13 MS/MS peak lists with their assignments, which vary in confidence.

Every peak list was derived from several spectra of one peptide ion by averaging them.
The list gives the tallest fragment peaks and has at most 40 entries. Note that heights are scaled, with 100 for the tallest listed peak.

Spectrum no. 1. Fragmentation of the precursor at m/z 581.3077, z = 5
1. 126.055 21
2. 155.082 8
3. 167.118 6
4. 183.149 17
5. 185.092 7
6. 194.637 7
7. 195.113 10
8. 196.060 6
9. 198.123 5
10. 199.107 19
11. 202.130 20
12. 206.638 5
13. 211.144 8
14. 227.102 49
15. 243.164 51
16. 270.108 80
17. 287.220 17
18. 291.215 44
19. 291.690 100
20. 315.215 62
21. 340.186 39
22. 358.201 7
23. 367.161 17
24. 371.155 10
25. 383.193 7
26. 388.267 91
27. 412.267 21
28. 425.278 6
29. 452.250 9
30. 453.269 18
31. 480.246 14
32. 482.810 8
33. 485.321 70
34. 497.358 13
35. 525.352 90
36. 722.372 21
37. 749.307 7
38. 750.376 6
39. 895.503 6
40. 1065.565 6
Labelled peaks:
y(1) 291.215
y(2) 388.267
y(2)++ 194.637
y(3) 485.321
y(3)++ 243.164
y(4)++ 291.690
b(1) 202.130
b(2) 315.215
b(3) 412.267
b(4) 525.352
b(8) 895.503
b(10)-H3PO4 1065.565
a(2) 287.220
a(4) 497.358
internal-PG 155.082
internal-PP-CO 167.118
internal-IP-CO 183.149
internal-PP 195.113
internal-PT 199.107
internal-IP 211.144
internal-PE 227.102
internal-PGD 270.108
internal-PEL 340.186
internal-PGDP 367.161
internal-PTGD 371.155
internal-LPGD 383.193
internal-PELL 453.269
internal-PGDPL 480.246
Top candidate: [+144.1021]-GIPLPTGDTS[+79.9663]PEPELLPGDPLPPPK[+144.1021]
Match probability: 0.70
Other possibilities: [+144.1021]-GIPLPTGDT[+79.9663]SPEPELLPGDPLPPPK[+144.1021] (0.15); [+144.1021]-GIPLPT[+79.9663]GDTSPEPELLPGDPLPPPK[+144.1021] (0.05)
Positional isomers that this scan does not fully resolve.

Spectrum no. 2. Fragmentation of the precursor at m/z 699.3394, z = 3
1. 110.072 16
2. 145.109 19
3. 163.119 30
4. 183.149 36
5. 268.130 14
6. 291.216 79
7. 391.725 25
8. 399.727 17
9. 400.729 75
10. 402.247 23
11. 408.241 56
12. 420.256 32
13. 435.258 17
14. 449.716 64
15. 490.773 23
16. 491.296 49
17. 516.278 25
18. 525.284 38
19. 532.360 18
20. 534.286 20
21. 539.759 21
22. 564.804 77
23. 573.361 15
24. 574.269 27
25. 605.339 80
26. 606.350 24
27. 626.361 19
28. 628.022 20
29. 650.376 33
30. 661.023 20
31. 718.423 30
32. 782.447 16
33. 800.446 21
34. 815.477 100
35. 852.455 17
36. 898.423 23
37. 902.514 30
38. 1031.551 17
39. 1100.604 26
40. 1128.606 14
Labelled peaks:
y(1) 291.216
y(2) 420.256
y(3) 491.296
y(4) 605.339
y(5) 718.423
y(6) 815.477
y(6)++ 408.241
y(7) 902.514
y(9) 1100.604
y(2)-H2O 402.247
y(6)-NH3++ 399.727
b(3)-H3PO4 573.361
b(6)-H3PO4 898.423
b(6)-H3PO4++ 449.716
cleaved tag 145.109
y(4) iso1 606.350
Top candidate: [+144.1021]-K[+144.1021]SS[+79.9663]TGS[+79.9663]PTSPINAEK[+144.1021]
Match probability: 0.50
Other possibilities: [+144.1021]-K[+144.1021]S[+79.9663]STGS[+79.9663]PTSPINAEK[+144.1021] (0.30); [+144.1021]-K[+144.1021]SST[+79.9663]GS[+79.9663]PTSPINAEK[+144.1021] (0.15)
Positional isomers that this scan does not fully resolve.

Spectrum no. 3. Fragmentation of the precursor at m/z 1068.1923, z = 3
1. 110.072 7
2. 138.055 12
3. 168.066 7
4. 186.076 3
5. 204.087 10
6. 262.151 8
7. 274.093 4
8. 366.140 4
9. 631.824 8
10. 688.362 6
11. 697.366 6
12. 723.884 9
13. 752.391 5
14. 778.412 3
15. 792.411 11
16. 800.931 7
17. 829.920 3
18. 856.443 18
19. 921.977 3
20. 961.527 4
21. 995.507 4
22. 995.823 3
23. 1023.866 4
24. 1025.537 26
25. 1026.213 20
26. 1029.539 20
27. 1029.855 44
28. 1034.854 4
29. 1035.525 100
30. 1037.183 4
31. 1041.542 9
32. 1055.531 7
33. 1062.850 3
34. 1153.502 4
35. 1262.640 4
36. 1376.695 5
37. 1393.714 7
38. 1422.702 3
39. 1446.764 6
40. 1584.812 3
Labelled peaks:
y(2) 262.151
y(10) 1153.502
b(5) 752.391
b(10) 1262.640
b(10)++ 631.824
b(11)++ 688.362
b(12) 1446.764
b(12)++ 723.884
b(13)++ 792.411
b(14)++ 856.443
b(16)++ 961.527
b(17)++ 1025.537
y(10)-H3PO4 1055.531
y(13)-H3PO4 1393.714
y(13)-H3PO4++ 697.366
y(15)-H3PO4++ 829.920
y(17)-H3PO4++ 921.977
imm. H 110.072
Top candidate: [+144.1021]-QGHREPVQGEIAHQPLQPTGPSS[+79.9663]RESR
Match probability: 0.35
Other possibilities: [+144.1021]-QGHREPVQGEIAHQPLQPTGPS[+79.9663]SRESR (0.35); [+144.1021]-QGHREPVQGEIAHQPLQPT[+79.9663]GPSSRESR (0.10); [+144.1021]-QGHREPVQGEIAHQPLQPTGPSSRES[+79.9663]R (0.05)
Positional isomers that this scan does not fully resolve.

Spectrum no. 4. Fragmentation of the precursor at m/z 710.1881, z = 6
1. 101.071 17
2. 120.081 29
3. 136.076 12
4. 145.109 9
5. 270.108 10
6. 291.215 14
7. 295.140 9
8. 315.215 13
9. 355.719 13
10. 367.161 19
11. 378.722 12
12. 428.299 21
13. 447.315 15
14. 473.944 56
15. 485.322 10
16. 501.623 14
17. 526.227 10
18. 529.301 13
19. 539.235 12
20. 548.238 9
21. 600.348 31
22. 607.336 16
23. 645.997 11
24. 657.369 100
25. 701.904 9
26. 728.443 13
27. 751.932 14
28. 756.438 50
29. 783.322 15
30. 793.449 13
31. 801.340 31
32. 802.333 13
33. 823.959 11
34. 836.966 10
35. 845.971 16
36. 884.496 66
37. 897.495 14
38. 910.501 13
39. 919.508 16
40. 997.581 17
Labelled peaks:
y(1) 291.215
y(2) 447.315
y(11)+++ 473.944
y(15)+++ 645.997
b(2) 315.215
b(3) 428.299
b(4) 485.322
b(5) 600.348
b(6) 657.369
b(7) 756.438
b(8) 884.496
b(9) 997.581
y(11)-NH3++ 701.904
y(12)-H3PO4++ 751.932
y(14)-H3PO4++ 845.971
y(15)-H3PO4++ 919.508
a(7) 728.443
internal-PGD 270.108
internal-PPGD 367.161
imm. Q 101.071
imm. F 120.081
imm. Y 136.076
cleaved tag 145.109
Top candidate: [+144.1021]-VALGDGVQLPPGDYSTT[+79.9663]PGGTLFSTT[+79.9663]PGGTRIIYDRK[+144.1021]
Match probability: 0.20
Other possibilities: [+144.1021]-VALGDGVQLPPGDYS[+79.9663]TTPGGTLFSTT[+79.9663]PGGTRIIYDRK[+144.1021] (0.15); [+144.1021]-VALGDGVQLPPGDYSTT[+79.9663]PGGTLFSTTPGGT[+79.9663]RIIYDRK[+144.1021] (0.10); [+144.1021]-VALGDGVQLPPGDYS[+79.9663]TTPGGTLFSTTPGGT[+79.9663]RIIYDRK[+144.1021] (0.05); anything else (0.50)
Positional isomers that this scan does not fully resolve.

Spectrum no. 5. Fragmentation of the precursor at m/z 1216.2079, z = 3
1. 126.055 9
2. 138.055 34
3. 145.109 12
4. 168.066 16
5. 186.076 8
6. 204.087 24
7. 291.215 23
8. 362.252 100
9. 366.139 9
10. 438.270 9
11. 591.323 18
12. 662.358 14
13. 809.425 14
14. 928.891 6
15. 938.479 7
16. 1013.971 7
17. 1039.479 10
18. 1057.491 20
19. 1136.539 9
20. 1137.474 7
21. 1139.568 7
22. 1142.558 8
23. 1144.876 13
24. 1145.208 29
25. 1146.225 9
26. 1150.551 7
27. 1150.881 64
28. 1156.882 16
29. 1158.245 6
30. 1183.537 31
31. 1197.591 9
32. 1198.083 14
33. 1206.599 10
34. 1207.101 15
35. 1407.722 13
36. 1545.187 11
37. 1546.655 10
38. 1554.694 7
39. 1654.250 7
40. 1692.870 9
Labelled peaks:
y(1) 291.215
y(2) 362.252
y(5) 591.323
y(6) 662.358
y(7) 809.425
y(8) 938.479
y(13) 1407.722
y(16) 1692.870
y(19)++ 1039.479
b(2) 438.270
y(22)-H3PO4++ 1197.591
b(8)-H3PO4 1057.491
b(14)-H3PO4++ 928.891
parent-H3PO4+++ 1183.537
cleaved tag 145.109
y(22)-H3PO4++ iso1 1198.083
Top candidate: [+144.1021]-HRS[+79.9663]NSFSDEREFS[+79.9663]APSTPTGTLEFAGGDAK[+144.1021]
Match probability: 0.25
Other possibilities: [+144.1021]-HRSNS[+79.9663]FSDEREFS[+79.9663]APSTPTGTLEFAGGDAK[+144.1021] (0.25); [+144.1021]-HRSNSFS[+79.9663]DEREFS[+79.9663]APSTPTGTLEFAGGDAK[+144.1021] (0.10); [+144.1021]-HRS[+79.9663]NS[+79.9663]FSDEREFSAPSTPTGTLEFAGGDAK[+144.1021] (0.05); anything else (0.35)
Positional isomers that this scan does not fully resolve.

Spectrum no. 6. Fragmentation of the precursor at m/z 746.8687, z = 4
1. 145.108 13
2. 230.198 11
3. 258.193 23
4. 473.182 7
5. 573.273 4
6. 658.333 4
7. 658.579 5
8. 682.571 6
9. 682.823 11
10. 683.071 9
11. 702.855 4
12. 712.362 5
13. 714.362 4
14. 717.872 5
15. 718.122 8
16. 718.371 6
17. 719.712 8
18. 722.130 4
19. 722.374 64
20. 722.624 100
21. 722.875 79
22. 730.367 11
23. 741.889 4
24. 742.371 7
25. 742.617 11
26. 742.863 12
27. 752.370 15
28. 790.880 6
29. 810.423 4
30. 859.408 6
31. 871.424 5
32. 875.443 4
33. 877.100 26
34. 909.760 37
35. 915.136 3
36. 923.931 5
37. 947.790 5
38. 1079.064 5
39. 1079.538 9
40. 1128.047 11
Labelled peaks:
y(13)++ 790.880
y(14)++ 859.408
y(14)+++ 573.273
y(15)++ 923.931
y(19)++ 1128.047
y(19)+++ 752.370
y(23)+++ 909.760
y(23)++++ 682.571
b(1) 258.193
b(5) 730.367
b(11)++ 702.855
y(5)-H3PO4 658.333
y(13)-H3PO4++ 741.889
y(19)-H3PO4++ 1079.064
b(5)-H2O 712.362
a(1) 230.198
parent-H3PO4++++ 722.374
parent-H2O++++ 742.371
parent-NH3++++ 742.617
internal-PC[+57.0215]SQ 473.182
cleaved tag 145.108
y(23)++++ iso1 682.823
y(23)++++ iso2 683.071
parent-H3PO4++++ iso1 722.624
parent-H3PO4++++ iso2 722.875
parent-NH3++++ iso1 742.863
Top candidate: [+144.1021]-IPC[+57.0215]SQPPTIEHGSINLPRSS[+79.9663]EERR
Match probability: 0.45
Other possibilities: [+144.1021]-IPC[+57.0215]SQPPTIEHGSINLPRS[+79.9663]SEERR (0.25); [+144.1021]-IPC[+57.0215]SQPPTIEHGS[+79.9663]INLPRSSEERR (0.20)
Positional isomers that this scan does not fully resolve.

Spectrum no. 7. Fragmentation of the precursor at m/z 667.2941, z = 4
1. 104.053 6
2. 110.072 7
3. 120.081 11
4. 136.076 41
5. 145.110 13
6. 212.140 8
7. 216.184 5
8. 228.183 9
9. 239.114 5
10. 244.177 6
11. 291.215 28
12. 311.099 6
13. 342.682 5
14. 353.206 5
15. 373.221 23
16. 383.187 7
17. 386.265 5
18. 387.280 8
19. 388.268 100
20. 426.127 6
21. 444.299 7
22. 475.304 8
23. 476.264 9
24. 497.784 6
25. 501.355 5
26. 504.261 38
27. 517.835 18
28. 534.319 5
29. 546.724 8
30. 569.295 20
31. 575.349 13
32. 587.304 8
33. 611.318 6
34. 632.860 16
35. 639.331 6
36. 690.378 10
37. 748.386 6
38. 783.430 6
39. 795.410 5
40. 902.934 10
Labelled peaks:
y(1) 291.215
y(2) 388.268
y(3) 475.304
b(2) 353.206
b(4) 587.304
b(5)++ 342.682
b(6) 783.430
b(4)-H2O 569.295
imm. H 110.072
imm. F 120.081
cleaved tag 145.110
Top candidate: [+144.1021]-HAFSPVAS[+79.9663]VESAS[+79.9663]GET[+79.9663]LHSPK[+144.1021]
Match probability: 0.20
Other possibilities: [+144.1021]-HAFSPVAS[+79.9663]VES[+79.9663]ASGET[+79.9663]LHSPK[+144.1021] (0.20); [+144.1021]-HAFSPVAS[+79.9663]VES[+79.9663]AS[+79.9663]GETLHSPK[+144.1021] (0.15); [+144.1021]-HAFSPVASVES[+79.9663]AS[+79.9663]GET[+79.9663]LHSPK[+144.1021] (0.15); anything else (0.30)
Positional isomers that this scan does not fully resolve.

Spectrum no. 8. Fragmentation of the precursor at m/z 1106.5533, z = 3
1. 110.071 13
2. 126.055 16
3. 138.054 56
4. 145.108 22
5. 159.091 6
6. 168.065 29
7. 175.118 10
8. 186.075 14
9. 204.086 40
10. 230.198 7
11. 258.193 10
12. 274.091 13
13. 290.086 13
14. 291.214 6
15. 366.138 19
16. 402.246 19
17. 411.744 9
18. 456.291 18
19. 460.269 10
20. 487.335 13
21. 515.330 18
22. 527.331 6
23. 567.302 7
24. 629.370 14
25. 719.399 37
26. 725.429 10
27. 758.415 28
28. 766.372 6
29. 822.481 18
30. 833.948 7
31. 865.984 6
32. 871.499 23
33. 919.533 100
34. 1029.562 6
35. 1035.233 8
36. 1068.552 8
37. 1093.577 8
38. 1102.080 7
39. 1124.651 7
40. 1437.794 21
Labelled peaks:
y(1) 175.118
y(4) 456.291
y(5) 527.331
y(7) 725.429
y(8) 822.481
y(8)++ 411.744
y(9) 919.533
y(9)++ 460.269
b(1) 258.193
b(3) 402.246
b(4) 515.330
b(5) 629.370
b(6) 758.415
b(7) 871.499
b(9) 1124.651
b(12)-H3PO4 1437.794
b(12)-H3PO4++ 719.399
b(15)-H3PO4++ 865.984
a(1) 230.198
a(4) 487.335
cleaved tag 145.108
Top candidate: [+144.1021]-LSGINEIPRPFS[+79.9663]PPVTSNTS[+79.9663]PPPTAPLAR
Match probability: 0.85
Other possibilities: [+144.1021]-LSGINEIPRPFS[+79.9663]PPVTS[+79.9663]NTSPPPTAPLAR (0.10)
Positional isomers that this scan does not fully resolve.
Modified residues: an iTRAQ 4-plex tag on the N-terminus, phosphorylation on S12 and phosphorylation on S20; Formula: C139[13C]3H231N38[15N]O48P2; Share of listed intensity explained: 59%

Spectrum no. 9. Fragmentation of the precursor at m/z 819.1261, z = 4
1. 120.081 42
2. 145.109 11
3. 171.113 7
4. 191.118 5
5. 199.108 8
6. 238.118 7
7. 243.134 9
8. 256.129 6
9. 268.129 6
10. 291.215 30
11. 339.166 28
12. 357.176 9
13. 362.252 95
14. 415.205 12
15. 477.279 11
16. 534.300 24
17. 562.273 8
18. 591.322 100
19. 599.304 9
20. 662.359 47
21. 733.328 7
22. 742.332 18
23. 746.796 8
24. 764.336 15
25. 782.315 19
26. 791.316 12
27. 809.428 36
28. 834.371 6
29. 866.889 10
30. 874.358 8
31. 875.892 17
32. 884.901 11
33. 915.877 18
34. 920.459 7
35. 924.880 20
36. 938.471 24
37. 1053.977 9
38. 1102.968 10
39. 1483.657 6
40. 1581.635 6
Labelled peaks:
y(1) 291.215
y(2) 362.252
y(3) 477.279
y(4) 534.300
y(5) 591.322
y(6) 662.359
y(7) 809.428
y(8) 938.471
b(12) 1581.635
b(12)++ 791.316
y(8)-H2O 920.459
b(3)-H3PO4 415.205
b(4)-H3PO4 562.273
b(6)-H3PO4 764.336
b(11)-H2O++ 746.796
b(12)-H3PO4 1483.657
b(12)-H3PO4++ 742.332
b(12)-H2O++ 782.315
b(14)-H3PO4++ 834.371
b(14)-H2O++ 874.358
b(15)-H3PO4++ 884.901
b(15)-H2O++ 924.880
b(19)-H2O++ 1102.968
internal-TP-CO 171.113
internal-TP 199.108
internal-SAP-H2O 238.118
internal-LE 243.134
internal-SAP 256.129
internal-APST 357.176
internal-PTGTLE 599.304
imm. F 120.081
cleaved tag 145.109
Top candidate: [+144.1021]-S[+79.9663]NSFSDEREFSAPSTPTGTLEFAGGDAK[+144.1021]
Match probability: 0.45
Other possibilities: [+144.1021]-SNS[+79.9663]FSDEREFSAPSTPTGTLEFAGGDAK[+144.1021] (0.35); [+144.1021]-SNSFS[+79.9663]DEREFSAPSTPTGTLEFAGGDAK[+144.1021] (0.10); [+144.1021]-SNSFSDEREFS[+79.9663]APSTPTGTLEFAGGDAK[+144.1021] (0.05)
Positional isomers that this scan does not fully resolve.

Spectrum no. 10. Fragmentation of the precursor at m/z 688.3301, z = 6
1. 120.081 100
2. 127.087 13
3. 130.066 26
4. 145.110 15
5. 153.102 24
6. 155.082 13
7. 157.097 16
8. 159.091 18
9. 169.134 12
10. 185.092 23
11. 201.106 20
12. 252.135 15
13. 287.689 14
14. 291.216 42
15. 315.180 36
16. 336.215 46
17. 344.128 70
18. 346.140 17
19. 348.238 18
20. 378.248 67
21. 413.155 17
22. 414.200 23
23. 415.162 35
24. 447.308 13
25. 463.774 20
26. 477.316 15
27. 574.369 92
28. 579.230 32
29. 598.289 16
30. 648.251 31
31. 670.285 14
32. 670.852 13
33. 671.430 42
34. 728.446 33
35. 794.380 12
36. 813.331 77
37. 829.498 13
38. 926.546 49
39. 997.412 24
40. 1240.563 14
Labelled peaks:
y(1) 291.216
y(2) 378.248
y(3) 477.316
y(4) 574.369
y(4)++ 287.689
y(5) 671.430
y(5)++ 336.215
y(6) 728.446
y(7) 829.498
y(8) 926.546
y(8)++ 463.774
y(12)++ 670.852
b(2) 413.155
b(2)-H3PO4 315.180
b(4)-H2O 579.230
b(6)-H2O 813.331
b(8)-H2O 997.412
internal-PG-CO 127.087
internal-PG 155.082
internal-PS-CO 157.097
internal-PS 185.092
internal-PPG 252.135
internal-PMD 344.128
internal-PSTQ 414.200
internal-PMDA 415.162
internal-PSPSTQ 598.289
imm. F 120.081
imm. W 159.091
cleaved tag 145.110
Top candidate: [+144.1021]-TS[+79.9663]PSSFPSPSTQPPGPSWTATFDTVPMDAPTGPPVSK[+144.1021]
Match probability: 0.85
Other possibilities: [+144.1021]-T[+79.9663]SPSSFPSPSTQPPGPSWTATFDTVPMDAPTGPPVSK[+144.1021] (0.05)
Positional isomers that this scan does not fully resolve.
Modified residues: an iTRAQ 4-plex tag on the N-terminus, phosphorylation on S2 and an iTRAQ 4-plex tag on K37; Formula: C176[13C]6H275N42[15N]2O61PS; Share of listed intensity explained: 83%

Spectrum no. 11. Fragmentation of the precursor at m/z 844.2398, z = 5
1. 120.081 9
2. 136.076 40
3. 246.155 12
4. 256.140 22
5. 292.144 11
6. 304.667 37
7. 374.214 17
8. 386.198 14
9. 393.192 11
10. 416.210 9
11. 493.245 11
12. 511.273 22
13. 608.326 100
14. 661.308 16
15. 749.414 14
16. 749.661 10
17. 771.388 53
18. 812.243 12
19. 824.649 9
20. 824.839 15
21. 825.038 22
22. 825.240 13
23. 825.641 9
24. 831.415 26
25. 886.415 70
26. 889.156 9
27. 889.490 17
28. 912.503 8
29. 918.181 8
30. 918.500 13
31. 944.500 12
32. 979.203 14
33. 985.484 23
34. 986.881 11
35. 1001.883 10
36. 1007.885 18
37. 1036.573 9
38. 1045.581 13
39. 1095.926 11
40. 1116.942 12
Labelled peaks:
y(2) 246.155
y(3) 374.214
y(4) 511.273
y(4)++ 256.140
y(5) 608.326
y(5)++ 304.667
y(6) 771.388
y(6)++ 386.198
y(7) 886.415
y(8) 985.484
y(8)++ 493.245
b(1) 292.144
b(2) 393.192
b(5) 661.308
b(7) 831.415
b(8) 944.500
b(24)+++ 889.156
parent-H3PO4^5 824.649
imm. F 120.081
imm. Y 136.076
parent-H3PO4^5 iso1 824.839
parent-H3PO4^5 iso2 825.038
parent-H3PO4^5 iso3 825.240
b(24)+++ iso1 889.490
Top candidate: [+144.1021]-M[+15.9949]TPGNLGIVFGPTLLRPRPTDATVSLS[+79.9663]SLVDYPHQAR
Match probability: 0.20
Other possibilities: [+144.1021]-M[+15.9949]TPGNLGIVFGPTLLRPRPTDATVS[+79.9663]LSSLVDYPHQAR (0.20); [+144.1021]-M[+15.9949]TPGNLGIVFGPTLLRPRPTDATVSLSS[+79.9663]LVDYPHQAR (0.20); [+144.1021]-M[+15.9949]TPGNLGIVFGPTLLRPRPT[+79.9663]DATVSLSSLVDYPHQAR (0.10); anything else (0.30)
Positional isomers that this scan does not fully resolve.

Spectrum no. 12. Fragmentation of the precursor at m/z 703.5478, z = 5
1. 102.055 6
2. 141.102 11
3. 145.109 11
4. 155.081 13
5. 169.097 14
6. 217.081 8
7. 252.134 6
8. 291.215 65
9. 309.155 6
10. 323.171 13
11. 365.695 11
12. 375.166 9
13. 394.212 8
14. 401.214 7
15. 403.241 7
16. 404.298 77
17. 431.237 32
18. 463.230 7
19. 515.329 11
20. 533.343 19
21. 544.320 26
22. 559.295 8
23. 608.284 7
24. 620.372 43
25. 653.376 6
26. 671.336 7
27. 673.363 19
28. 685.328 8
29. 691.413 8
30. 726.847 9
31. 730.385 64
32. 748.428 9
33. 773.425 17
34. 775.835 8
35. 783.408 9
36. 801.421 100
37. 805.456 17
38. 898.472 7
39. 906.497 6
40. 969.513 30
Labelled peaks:
y(1) 291.215
y(2) 404.298
y(3) 533.343
y(4) 620.372
y(5) 691.413
y(6) 748.428
y(7) 805.456
y(8) 906.497
b(3) 431.237
b(4) 544.320
b(5) 673.363
b(6) 730.385
b(7) 801.421
b(8) 898.472
b(9) 969.513
y(3)-H2O 515.329
b(7)-H2O 783.408
a(7) 773.425
internal-AP-CO 141.102
internal-PG 155.081
internal-AP 169.097
internal-SE 217.081
internal-PGP 252.134
internal-PAPG 323.171
internal-PGPAA 394.212
imm. E 102.055
cleaved tag 145.109
Top candidate: [+144.1021]-ASQLEGAPAPGPAAS[+79.9663]PQTLDHSGATATGGASELK[+144.1021]
Match probability: 0.60
Other possibilities: [+144.1021]-ASQLEGAPAPGPAASPQTLDHS[+79.9663]GATATGGASELK[+144.1021] (0.15); [+144.1021]-ASQLEGAPAPGPAASPQTLDHSGAT[+79.9663]ATGGASELK[+144.1021] (0.10); [+144.1021]-ASQLEGAPAPGPAASPQT[+79.9663]LDHSGATATGGASELK[+144.1021] (0.05)
Positional isomers that this scan does not fully resolve.

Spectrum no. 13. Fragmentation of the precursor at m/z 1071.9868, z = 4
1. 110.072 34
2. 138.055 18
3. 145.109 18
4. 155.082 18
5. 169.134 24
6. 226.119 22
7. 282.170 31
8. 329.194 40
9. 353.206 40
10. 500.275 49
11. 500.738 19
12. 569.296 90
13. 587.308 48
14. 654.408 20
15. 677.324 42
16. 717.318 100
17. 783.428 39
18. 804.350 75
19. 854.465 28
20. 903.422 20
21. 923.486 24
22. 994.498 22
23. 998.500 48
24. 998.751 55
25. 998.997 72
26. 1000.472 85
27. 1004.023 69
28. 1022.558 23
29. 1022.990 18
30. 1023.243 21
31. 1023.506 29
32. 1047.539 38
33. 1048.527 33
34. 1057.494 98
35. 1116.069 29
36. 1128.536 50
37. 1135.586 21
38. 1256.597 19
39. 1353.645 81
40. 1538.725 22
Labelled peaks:
y(3) 329.194
y(6) 717.318
y(7) 804.350
y(8) 903.422
y(9) 1000.472
y(9)++ 500.738
y(10) 1057.494
y(11) 1128.536
y(13) 1256.597
y(14) 1353.645
y(14)++ 677.324
y(16) 1538.725
y(19)++ 1004.023
y(20)++ 1047.539
y(21)++ 1116.069
b(1) 282.170
b(2) 353.206
b(3) 500.275
b(4) 587.308
b(6) 783.428
b(7) 854.465
b(4)-H2O 569.296
b(8)-H3PO4 923.486
b(9)-H3PO4 1022.558
internal-PG 155.082
internal-QP 226.119
internal-PK[+144.1021]VGQ 654.408
imm. H 110.072
cleaved tag 145.109
Top candidate: [+144.1021]-HAFSPVAS[+79.9663]VES[+79.9663]AS[+79.9663]GETLHSPK[+144.1021]VGQPGAAGPVSPMC[+57.0215]PGR
Match probability: 0.35
Other possibilities: [+144.1021]-HAFSPVASVES[+79.9663]AS[+79.9663]GET[+79.9663]LHSPK[+144.1021]VGQPGAAGPVSPMC[+57.0215]PGR (0.15); [+144.1021]-HAFSPVAS[+79.9663]VES[+79.9663]ASGET[+79.9663]LHSPK[+144.1021]VGQPGAAGPVSPMC[+57.0215]PGR (0.15); [+144.1021]-HAFSPVAS[+79.9663]VESAS[+79.9663]GET[+79.9663]LHSPK[+144.1021]VGQPGAAGPVSPMC[+57.0215]PGR (0.10); anything else (0.25)
Positional isomers that this scan does not fully resolve.

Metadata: The sample analysed here came from Mus musculus. Precursors were fragmented using HCD.